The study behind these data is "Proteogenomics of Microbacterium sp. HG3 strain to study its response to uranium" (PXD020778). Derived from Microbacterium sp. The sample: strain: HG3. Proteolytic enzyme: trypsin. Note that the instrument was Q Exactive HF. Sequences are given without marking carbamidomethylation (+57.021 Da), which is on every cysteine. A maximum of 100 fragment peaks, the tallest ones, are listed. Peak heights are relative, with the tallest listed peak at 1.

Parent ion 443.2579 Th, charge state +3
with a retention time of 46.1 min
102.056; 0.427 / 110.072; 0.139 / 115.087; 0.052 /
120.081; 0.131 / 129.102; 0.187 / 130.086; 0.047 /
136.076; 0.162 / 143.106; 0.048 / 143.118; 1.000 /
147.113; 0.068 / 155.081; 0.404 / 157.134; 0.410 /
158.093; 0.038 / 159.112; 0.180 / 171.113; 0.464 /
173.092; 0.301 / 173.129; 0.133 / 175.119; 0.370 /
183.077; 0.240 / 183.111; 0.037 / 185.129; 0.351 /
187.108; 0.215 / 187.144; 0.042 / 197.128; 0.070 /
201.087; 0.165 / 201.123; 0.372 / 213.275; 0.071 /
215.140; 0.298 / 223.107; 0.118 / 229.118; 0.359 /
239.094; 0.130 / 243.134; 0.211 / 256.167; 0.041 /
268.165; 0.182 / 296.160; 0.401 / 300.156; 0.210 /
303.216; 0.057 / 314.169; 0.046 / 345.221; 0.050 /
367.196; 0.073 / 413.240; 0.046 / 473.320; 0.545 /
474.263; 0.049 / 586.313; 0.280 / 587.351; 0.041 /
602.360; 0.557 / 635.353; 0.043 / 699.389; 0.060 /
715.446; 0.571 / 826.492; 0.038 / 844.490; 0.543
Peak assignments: y6 (715.446) | y5 (602.360) | y4 (473.320) | y7 (844.490) | a1 (102.056) | b3-H2O (296.160) | a2 (173.092) | b2-H2O (183.077) | internal AVE (300.156) | y1-H2O (129.102) | b2 (201.087) | b4-H2O (367.196) | y1 (147.113) | y2 (303.216) | y1-NH3 (130.086) | b3 (314.169) | internal LAVE (413.240) | internal ALA (256.167)
Matches:
1) EALAVELEGIRK: 0.99
PTMs: none
Formula: C58H102N16O19
Share of listed intensity explained: 41%
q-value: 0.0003
Precursor neutral mass: 1326.752 Da